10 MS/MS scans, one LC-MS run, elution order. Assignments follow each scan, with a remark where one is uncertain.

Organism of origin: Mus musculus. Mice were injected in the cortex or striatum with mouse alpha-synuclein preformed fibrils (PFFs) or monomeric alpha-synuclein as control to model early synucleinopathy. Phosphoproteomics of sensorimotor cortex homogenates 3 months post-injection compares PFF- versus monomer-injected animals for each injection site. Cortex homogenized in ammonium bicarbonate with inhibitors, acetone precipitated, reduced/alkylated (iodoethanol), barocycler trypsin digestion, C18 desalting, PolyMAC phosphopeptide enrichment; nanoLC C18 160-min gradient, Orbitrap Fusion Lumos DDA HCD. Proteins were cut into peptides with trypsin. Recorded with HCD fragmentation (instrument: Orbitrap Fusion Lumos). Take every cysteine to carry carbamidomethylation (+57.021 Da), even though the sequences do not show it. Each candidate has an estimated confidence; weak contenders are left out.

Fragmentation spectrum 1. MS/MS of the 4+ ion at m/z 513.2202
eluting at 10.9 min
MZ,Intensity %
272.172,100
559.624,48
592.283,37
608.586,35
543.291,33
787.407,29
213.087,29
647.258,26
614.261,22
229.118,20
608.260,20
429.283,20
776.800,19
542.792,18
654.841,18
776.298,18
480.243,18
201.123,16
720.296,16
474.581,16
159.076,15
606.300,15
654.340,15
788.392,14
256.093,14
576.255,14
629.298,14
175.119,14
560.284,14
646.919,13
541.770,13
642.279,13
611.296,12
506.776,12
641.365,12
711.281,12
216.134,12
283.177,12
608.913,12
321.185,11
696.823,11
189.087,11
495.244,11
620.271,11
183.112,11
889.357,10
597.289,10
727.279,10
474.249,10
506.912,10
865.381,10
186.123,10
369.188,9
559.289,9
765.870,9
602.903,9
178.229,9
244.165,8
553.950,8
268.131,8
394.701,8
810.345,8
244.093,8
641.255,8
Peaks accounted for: 175.119 is y1 +R, 787.407 is y7, 541.770 is y10^2 +ASH, 606.300 is y11^2 +E, 597.289 is y11-18^2
Peptide call: S[Phospho]NSQENVEASHPSQDGKR
P(correct): 40%
Other candidates: SNS[Phospho]QENVEASHPSQDGKR (20%)

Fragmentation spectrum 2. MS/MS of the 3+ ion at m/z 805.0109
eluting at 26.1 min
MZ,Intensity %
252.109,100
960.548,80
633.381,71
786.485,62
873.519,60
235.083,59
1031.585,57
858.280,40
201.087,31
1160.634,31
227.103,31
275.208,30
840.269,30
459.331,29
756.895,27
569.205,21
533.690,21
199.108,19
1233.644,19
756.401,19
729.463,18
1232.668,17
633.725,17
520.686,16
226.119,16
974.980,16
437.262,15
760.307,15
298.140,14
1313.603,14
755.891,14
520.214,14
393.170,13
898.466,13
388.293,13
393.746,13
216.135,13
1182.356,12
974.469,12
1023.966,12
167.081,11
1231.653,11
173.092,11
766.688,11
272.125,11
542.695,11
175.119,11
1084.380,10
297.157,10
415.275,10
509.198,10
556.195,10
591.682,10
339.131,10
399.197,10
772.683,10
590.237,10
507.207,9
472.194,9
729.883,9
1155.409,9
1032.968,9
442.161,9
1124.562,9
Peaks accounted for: 275.208 is y2 +KK, 388.293 is y3 +L, 459.331 is y4 +A, 729.463 is y8, 786.485 is y9 +G, 393.746 is y9^2, 873.519 is y10 +S, 437.262 is y10^2, 960.548 is y11 +S, 1031.585 is y12 +A, 1160.634 is y13 +E, 1231.653 is y14 +A, 252.109 is b2 +NH, 1182.356 is b10, 591.682 is b10^2, 235.083 is b2-17, 590.237 is b6-98, 858.280 is b8-98, 1084.380 is b10-98, 542.695 is b10-98^2, 1155.409 is b11-98, 173.092 is EA-28 internal, 199.108 is PE-28 internal, 201.087 is EA internal, 227.103 is PE internal, 272.125 is AEA internal, 298.140 is PEA internal
Peptide call: NHPGS[Phospho]DTS[Phospho]PEAEASSGGGGVALKK
P(correct): 60%
Other candidates: NHPGSDT[Phospho]S[Phospho]PEAEASSGGGGVALKK (25%); NHPGS[Phospho]DT[Phospho]SPEAEASSGGGGVALKK (15%)

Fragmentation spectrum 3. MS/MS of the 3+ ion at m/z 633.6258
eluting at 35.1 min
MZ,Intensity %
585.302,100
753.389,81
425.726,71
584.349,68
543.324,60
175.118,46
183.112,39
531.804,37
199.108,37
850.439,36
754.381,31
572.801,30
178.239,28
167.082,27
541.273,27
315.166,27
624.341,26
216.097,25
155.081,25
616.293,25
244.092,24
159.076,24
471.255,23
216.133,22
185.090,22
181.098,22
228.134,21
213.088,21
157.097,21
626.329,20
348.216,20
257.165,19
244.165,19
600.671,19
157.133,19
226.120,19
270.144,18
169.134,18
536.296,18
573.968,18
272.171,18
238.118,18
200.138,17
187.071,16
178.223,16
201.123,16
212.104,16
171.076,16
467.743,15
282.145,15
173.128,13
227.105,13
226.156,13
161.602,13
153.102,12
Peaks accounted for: 175.118 is y1 +R, 272.171 is y2 +P, 585.302 is y5 +PES, 753.389 is y7 +PA, 850.439 is y8 +P, 425.726 is y8^2, 187.071 is b2 +GE, 244.092 is b3 +G, 159.076 is a2, 216.097 is a3, 212.104 is GPG internal, 315.166 is VSQ internal
Peptide call: GEGVSQVGPGT[Phospho]PPAPESPR
P(correct): 55%
Other candidates: GEGVS[Phospho]QVGPGTPPAPESPR (35%)

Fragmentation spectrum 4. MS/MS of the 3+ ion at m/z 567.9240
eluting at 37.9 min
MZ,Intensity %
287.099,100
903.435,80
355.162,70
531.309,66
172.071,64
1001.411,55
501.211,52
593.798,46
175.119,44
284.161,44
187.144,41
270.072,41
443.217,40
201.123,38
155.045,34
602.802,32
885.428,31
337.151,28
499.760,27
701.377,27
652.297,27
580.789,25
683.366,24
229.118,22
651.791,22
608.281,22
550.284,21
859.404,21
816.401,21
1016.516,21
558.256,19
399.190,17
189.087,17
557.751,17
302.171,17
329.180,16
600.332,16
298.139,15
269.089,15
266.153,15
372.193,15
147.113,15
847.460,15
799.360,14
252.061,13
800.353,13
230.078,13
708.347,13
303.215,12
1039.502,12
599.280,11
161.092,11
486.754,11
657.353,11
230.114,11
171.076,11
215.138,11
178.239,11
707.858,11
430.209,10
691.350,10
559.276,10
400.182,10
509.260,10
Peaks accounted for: 175.119 is y1 +R, 303.215 is y2 +K, 531.309 is y4 +PM, 266.153 is y4^2, 799.360 is y6 +TS[Phospho], 1001.411 is y8 +SD, 501.211 is y8^2, 557.751 is y9^2 +I, 608.281 is y10^2 +T, 651.791 is y11^2 +S, 172.071 is b2 +GN, 287.099 is b3 +D, 400.182 is b4 +L, 600.332 is y5-98, 701.377 is y6-98, 816.401 is y7-98, 903.435 is y8-98, 1016.516 is y9-98, 599.280 is y10-18^2, 602.802 is y11-98^2, 155.045 is b2-17, 269.089 is b3-18, 270.072 is b3-17, 161.092 is ST-28 internal, 171.076 is ST-18 internal, 187.144 is TI-28 internal, 189.087 is ST internal, 201.123 is LS internal, 215.138 is TI internal, 229.118 is DL internal, 230.078 is ND internal, 284.161 is LST-18 internal, 302.171 is LST internal, 558.256 is y9^2+i, 652.297 is y11^2+i
Peptide call: GNDLSTISDTS[Phospho]PMKR
P(correct): 95%
Residues the ladder does not order: G1-N2, S8-D9, T10-S11, P12-M13

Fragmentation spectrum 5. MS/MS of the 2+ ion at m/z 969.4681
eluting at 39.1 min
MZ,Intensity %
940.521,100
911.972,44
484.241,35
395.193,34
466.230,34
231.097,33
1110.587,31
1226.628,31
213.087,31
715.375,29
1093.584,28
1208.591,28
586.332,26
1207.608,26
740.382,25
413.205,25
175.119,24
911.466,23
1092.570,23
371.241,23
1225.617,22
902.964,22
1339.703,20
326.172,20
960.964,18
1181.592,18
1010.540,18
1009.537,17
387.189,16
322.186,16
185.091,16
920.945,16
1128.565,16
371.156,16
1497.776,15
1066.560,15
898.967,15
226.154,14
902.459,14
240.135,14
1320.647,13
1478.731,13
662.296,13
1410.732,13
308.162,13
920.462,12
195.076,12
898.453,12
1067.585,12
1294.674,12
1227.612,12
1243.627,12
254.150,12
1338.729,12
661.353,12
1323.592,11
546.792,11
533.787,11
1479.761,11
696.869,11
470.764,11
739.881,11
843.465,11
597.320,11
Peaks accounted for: 175.119 is y1 +R, 371.241 is y3 +PV, 586.332 is y5 +NT, 715.375 is y6 +E, 843.465 is y7 +K, 940.521 is y8 +P, 470.764 is y8^2, 1323.592 is y11 +DTS[Phospho], 662.296 is y11^2, 231.097 is b2 +ET, 1009.537 is y9-98, 1110.587 is y10-98, 1225.617 is y11-98, 213.087 is b2-18, 326.172 is b3-18, 413.205 is b4-18, 484.241 is b5-18, 597.320 is b6-18, 387.189 is SAID internal, 1010.540 is y9-98+i, 1226.628 is y11-98+i
Peptide call: ETISAIDTS[Phospho]PKENTPVR
P(correct): 98%
Residues the ladder does not order: E1-T2, I3-I6, D7-S9, N13-T14, P15-V16

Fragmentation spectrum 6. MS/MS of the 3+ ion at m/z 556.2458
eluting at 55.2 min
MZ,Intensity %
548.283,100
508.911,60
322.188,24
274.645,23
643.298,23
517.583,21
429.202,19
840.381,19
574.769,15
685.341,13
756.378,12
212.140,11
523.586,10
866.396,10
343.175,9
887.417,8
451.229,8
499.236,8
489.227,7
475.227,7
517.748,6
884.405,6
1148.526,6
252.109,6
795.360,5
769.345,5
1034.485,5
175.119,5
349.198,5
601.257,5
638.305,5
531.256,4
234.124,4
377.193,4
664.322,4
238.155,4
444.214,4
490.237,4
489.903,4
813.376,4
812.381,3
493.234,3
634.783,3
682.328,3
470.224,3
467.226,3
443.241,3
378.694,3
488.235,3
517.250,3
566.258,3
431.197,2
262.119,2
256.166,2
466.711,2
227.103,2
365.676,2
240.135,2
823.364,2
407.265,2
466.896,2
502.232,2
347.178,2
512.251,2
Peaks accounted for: 175.119 is y1 +R, 322.188 is y2 +F, 451.229 is y3 +E, 548.283 is y4 +P, 274.645 is y4^2, 685.341 is y5 +H, 343.175 is y5^2, 756.378 is y6 +A, 378.694 is y6^2, 887.417 is y7 +M, 444.214 is y7^2, 1034.485 is y8 +F, 517.748 is y8^2, 1148.526 is y9 +N, 574.769 is y9^2, 643.298 is y10^2 +H, 429.202 is y10^3, 466.896 is y11^3 +I, 531.256 is y4-17, 566.258 is y9-17^2, 634.783 is y10-17^2, 682.328 is b6-98, 813.376 is b7-98, 884.405 is b8-98, 523.586 is prec-98^3, 227.103 is PE internal, 234.124 is NF-28 internal, 252.109 is HN internal, 262.119 is NF internal, 467.226 is y11^3+i
Peptide call: TS[Phospho]IHNFMAHPEFR
P(correct): 55%
Other candidates: T[Phospho]SIHNFMAHPEFR (40%)

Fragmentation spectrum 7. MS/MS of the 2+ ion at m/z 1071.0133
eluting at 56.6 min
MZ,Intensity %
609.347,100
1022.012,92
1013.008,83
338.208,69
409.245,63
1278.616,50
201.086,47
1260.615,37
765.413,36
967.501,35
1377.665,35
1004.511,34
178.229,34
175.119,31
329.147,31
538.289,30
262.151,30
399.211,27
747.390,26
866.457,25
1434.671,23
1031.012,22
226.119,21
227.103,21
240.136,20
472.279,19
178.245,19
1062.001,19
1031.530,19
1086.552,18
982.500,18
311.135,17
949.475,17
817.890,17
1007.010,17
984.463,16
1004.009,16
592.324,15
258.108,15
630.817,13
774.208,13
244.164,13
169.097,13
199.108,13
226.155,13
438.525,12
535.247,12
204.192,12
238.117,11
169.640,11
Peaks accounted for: 175.119 is y1 +R, 262.151 is y2 +S, 399.211 is y3 +H, 609.347 is y5 +PL, 338.208 is b3 +[Gln->pyro-Glu]-QLL, 409.245 is b4 +A, 538.289 is b5 +E, 765.413 is b7 +QV, 592.324 is y5-17, 866.457 is y8-98, 967.501 is y9-98, 1260.615 is b12-18, 630.817 is b12-18^2, 1022.012 is prec-98^2, 1062.001 is prec-18^2, 201.086 is AE internal, 258.108 is EQ internal, 311.135 is AEQ-18 internal, 329.147 is AEQ internal
Peptide call: [Gln->pyro-Glu]-QLLAEQVSSHTTSS[Phospho]PLHSR
P(correct): 45%
Other candidates: [Gln->pyro-Glu]-QLLAEQVSSHTT[Phospho]SSPLHSR (30%); [Gln->pyro-Glu]-QLLAEQVSSHT[Phospho]TSSPLHSR (5%)

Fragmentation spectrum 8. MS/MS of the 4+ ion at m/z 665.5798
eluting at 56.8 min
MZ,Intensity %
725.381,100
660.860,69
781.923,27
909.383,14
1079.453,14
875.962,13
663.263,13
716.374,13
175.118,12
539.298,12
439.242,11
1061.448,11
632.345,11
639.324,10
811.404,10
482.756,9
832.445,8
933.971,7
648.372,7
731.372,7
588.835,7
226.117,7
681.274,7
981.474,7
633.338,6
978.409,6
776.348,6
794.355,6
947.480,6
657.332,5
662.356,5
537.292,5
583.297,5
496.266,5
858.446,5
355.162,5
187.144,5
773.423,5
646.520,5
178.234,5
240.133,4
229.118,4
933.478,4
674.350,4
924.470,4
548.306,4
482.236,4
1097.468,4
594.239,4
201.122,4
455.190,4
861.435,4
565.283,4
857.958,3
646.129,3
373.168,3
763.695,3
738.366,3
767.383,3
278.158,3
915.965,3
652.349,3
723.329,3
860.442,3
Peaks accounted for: 175.118 is y1 +R, 537.292 is y4 +PHQ, 439.242 is y7^2 +SPR, 482.756 is y8^2 +S, 539.298 is y9^2 +I, 588.835 is y10^2 +V, 632.345 is y11^2 +S, 660.860 is y12^2 +G, 725.381 is y13^2 +E, 781.923 is y14^2 +I, 832.445 is y15^2 +T, 875.962 is y16^2 +S, 933.478 is y17^2 +D, 594.239 is b5, 681.274 is b6 +S, 794.355 is b7 +L, 909.383 is b8 +D, 455.190 is b8^2, 1097.468 is b10 +ST, 773.423 is y6-17, 860.442 is y7-17, 947.480 is y8-17, 652.349 is y12-17^2, 716.374 is y13-18^2, 924.470 is y17-18^2, 496.266 is b5-98, 583.297 is b6-98, 663.263 is b6-18, 776.348 is b7-18, 811.404 is b8-98, 978.409 is b9-18, 1079.453 is b10-18, 201.122 is SL internal, 229.118 is LD internal, 373.168 is GSLD internal
Peptide call: RNS[Phospho]VGSLDSTIEGSVISSPRPHQR
P(correct): 99%
Residues the ladder does not order: R1-G5, S18-R20, P21-Q23

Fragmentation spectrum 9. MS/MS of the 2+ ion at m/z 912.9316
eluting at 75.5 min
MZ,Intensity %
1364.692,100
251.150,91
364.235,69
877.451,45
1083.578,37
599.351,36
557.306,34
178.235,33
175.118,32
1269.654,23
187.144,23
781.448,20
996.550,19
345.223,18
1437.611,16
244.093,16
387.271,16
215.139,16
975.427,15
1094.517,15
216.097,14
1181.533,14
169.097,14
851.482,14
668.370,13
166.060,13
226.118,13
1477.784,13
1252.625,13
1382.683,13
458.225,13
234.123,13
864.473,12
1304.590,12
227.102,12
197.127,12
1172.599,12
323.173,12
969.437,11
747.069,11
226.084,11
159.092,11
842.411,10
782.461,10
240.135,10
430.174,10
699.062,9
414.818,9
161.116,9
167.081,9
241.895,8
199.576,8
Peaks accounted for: 175.118 is y1 +R, 387.271 is y3 +LV, 599.351 is y5 +PD, 1094.517 is y9, 215.139 is b2 +TL, 458.225 is b4 +NE, 668.370 is y6-98, 781.448 is y7-98, 996.550 is y9-98, 1083.578 is y10-98, 1269.654 is y11-98, 197.127 is b2-18, 187.144 is a2, 430.174 is NEW internal, 159.092 is immonium W
Peptide call: TLNEWSSQIS[Phospho]PDLVR
P(correct): 99%
Residues the ladder does not order: T1-L2, N3-E4, W5-S6, S7-S10, P11-D12, L13-V14

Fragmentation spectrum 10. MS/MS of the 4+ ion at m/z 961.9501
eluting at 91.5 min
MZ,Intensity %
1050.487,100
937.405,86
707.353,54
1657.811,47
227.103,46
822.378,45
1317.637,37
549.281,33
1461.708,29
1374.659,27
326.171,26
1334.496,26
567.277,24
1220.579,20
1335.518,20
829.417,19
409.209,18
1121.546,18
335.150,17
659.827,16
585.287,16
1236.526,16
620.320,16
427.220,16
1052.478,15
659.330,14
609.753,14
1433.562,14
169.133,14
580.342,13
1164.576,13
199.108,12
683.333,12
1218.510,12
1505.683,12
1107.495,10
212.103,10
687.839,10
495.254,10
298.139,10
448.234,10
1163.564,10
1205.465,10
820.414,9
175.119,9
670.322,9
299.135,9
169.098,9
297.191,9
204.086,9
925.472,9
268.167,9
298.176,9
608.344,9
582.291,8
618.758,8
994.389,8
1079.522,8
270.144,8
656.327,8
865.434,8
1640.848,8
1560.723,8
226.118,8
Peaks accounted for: 175.119 is y1 +R, 335.150 is y2 +C, 448.234 is y3 +I, 549.281 is y4 +T, 620.320 is y5 +A, 707.353 is y6 +S, 822.378 is y7 +D, 937.405 is y8 +D, 1050.487 is y9 +L, 1163.564 is y10 +I, 582.291 is y10^2, 1220.579 is y11 +G, 1317.637 is y12 +P, 659.330 is y12^2, 1374.659 is y13 +G, 687.839 is y13^2, 1461.708 is y14 +S, 1657.811 is y16 +PV, 829.417 is y16^2, 1121.546 is y22^2, 1205.465 is b12, 1334.496 is b13 +E, 1433.562 is b14 +V, 820.414 is y16-18^2, 495.254 is b6-98, 683.333 is b8-98, 994.389 is b11-98, 1236.526 is b13-98, 1505.683 is b16-98, 169.098 is AP internal, 199.108 is PE-28 internal, 212.103 is GPG internal, 227.103 is PE internal, 268.167 is VAP internal, 298.139 is APE internal, 299.135 is SGPG internal, 326.171 is PEV internal, 427.220 is PEVT internal, 585.287 is PEVTSA internal, 659.827 is y12^2+i, 1164.576 is y10+i
Peptide call: LAS[Phospho]PSGSTSS[Phospho]GLEVVAPEVTSAPVSGPGILDDSATICR
P(correct): 25%
Other candidates: LAS[Phospho]PSGSTS[Phospho]SGLEVVAPEVTSAPVSGPGILDDSATICR (20%); LASPS[Phospho]GSTSS[Phospho]GLEVVAPEVTSAPVSGPGILDDSATICR (10%); LASPS[Phospho]GSTS[Phospho]SGLEVVAPEVTSAPVSGPGILDDSATICR (5%)